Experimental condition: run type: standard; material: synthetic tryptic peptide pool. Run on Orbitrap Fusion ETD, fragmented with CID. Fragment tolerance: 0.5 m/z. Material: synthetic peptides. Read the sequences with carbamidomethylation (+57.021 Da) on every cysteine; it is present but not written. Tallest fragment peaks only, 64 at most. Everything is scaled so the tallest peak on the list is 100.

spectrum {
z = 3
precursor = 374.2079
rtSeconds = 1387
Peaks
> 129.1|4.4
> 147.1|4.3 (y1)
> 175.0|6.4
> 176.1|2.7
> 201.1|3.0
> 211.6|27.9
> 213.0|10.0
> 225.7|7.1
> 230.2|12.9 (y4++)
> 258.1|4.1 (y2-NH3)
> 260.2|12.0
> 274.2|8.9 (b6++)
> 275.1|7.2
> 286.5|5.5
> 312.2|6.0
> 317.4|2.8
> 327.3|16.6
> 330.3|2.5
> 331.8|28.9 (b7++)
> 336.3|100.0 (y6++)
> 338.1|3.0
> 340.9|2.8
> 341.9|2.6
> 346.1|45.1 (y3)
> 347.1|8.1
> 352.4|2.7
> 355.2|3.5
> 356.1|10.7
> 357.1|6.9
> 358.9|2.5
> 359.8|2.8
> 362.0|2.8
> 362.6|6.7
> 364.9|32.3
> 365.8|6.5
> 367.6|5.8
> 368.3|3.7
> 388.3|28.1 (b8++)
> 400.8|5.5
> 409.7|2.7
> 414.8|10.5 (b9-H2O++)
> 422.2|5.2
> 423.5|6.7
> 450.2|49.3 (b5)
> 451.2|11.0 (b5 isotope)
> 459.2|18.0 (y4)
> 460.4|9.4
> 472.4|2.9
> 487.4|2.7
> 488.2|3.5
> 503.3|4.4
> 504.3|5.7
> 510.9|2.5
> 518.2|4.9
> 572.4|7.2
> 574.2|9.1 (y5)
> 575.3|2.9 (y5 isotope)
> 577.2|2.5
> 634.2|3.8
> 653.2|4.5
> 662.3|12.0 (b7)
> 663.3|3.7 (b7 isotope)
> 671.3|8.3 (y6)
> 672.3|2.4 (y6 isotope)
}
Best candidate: AAHGIPDLAQK - 0.99
Modified residues: none; Chemical formula: C49H81N15O15; Calculated mass: 1119.6037 Da; Share of listed intensity explained: 55%; Cleavages seen: 5 of 10; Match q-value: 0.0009; Order taken from the database: A1-I5, A9-Q10